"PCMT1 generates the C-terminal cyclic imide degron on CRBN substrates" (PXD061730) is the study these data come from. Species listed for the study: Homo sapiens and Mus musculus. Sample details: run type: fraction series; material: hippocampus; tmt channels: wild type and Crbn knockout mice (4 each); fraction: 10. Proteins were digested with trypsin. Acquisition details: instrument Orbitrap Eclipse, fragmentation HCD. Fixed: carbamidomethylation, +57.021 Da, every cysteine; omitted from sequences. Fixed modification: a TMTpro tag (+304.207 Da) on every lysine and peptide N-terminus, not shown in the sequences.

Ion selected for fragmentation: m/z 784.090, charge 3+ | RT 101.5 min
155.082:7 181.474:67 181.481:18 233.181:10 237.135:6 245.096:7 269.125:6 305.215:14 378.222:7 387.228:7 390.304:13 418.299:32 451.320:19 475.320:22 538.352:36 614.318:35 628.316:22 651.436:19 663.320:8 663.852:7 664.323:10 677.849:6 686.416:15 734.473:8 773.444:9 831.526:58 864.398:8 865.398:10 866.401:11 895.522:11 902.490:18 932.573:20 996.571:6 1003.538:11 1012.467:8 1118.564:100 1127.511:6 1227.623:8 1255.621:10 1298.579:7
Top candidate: LGPNSETDHVTPM[+15.9949]ISK
Confidence: 99%
Formula: C89[13C]14H170N22[15N]4O33S
Calculated mass: 2349.2495 Da
Intensity explained: 69%
Cleavages seen: 13 of 15
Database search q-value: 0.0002
Identified fragments:
| m/z | ion |
|---|---|
| 155.082 | int(GP) |
| 237.135 | int(HV) |
| 245.096 | int(PM[+15.9949]) |
| 269.125 | int(GPN) |
| 305.215 | whole tag |
| 390.304 | a1 |
| 418.299 | b1 |
| 451.320 | y1 |
| 475.320 | b2 |
| 538.352 | y2 |
| 628.316 | b9(2+) |
| 651.436 | y3 |
| 677.849 | b10(2+) |
| 686.416 | b4 |
| 734.473 | y4-64 |
| 773.444 | b5 |
| 831.526 | y5-64 |
| 895.522 | y5 |
| 902.490 | b6 |
| 932.573 | y6-64 |
| 996.571 | y6 |
| 1003.538 | b7 |
| 1118.564 | b8 |
| 1227.623 | a9 |
| 1255.621 | b9 |